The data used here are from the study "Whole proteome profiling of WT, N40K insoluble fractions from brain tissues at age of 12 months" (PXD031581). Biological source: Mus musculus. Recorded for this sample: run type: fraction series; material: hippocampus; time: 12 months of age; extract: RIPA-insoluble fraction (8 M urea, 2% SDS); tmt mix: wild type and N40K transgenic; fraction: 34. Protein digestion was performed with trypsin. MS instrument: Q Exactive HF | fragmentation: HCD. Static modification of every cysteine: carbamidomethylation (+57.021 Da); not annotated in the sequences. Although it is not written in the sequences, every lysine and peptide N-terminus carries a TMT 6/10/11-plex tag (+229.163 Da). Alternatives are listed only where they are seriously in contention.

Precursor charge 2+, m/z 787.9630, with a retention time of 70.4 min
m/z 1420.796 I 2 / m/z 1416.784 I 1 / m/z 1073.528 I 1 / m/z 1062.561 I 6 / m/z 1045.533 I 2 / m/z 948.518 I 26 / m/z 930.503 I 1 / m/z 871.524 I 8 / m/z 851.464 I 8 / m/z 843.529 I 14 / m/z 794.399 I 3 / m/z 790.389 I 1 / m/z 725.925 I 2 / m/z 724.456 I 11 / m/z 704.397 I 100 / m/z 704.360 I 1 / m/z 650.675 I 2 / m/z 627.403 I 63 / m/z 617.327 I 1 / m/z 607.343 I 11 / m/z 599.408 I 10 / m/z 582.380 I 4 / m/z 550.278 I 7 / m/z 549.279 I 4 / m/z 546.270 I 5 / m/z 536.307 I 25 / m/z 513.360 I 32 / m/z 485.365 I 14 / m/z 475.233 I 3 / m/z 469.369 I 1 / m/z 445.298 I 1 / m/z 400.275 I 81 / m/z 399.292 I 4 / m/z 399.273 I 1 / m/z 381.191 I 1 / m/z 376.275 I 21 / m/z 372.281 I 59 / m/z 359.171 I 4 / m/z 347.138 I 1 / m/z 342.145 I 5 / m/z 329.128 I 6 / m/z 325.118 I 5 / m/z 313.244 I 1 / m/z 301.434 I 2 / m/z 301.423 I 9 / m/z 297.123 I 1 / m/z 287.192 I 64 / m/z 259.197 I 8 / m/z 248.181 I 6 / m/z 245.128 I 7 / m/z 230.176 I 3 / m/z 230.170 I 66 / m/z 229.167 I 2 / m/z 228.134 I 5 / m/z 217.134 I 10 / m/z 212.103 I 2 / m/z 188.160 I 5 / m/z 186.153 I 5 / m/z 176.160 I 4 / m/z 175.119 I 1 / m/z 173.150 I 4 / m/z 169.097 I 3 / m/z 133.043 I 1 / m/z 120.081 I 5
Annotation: y1 at 376.275, y2 at 536.307, y3 at 607.343, y4 at 704.397, y5 at 851.464, y6 at 948.518, y7 at 1062.561, b1 at 287.192, b2 at 400.275, b3 at 513.360, b4 at 627.403, b5 at 724.456, b6 at 871.524, y7-NH3 at 1045.533, a1 at 259.197, a2 at 372.281, a3 at 485.365, a4 at 599.408, a6 at 843.529, internal PA at 169.097, internal NP at 212.103, internal PF-CO at 217.134, internal IN at 228.134, internal PF at 245.128, internal PAC at 329.128, internal NPF at 359.171, imm(F) at 120.081, imm(C(cam)) at 133.043, whole tag at 230.170
Shortlist:
- GIINPFPACK [99%]
Precursor mass error: +3.7 ppm; Intensity explained: 87%; Bond coverage: 9 of 9; From protein: Kinesin-like protein KIF21A (Kif21a, Q9QXL2); Taxon: Mus musculus; Precursor neutral mass: 1573.911 Da; Residues the ladder does not order: none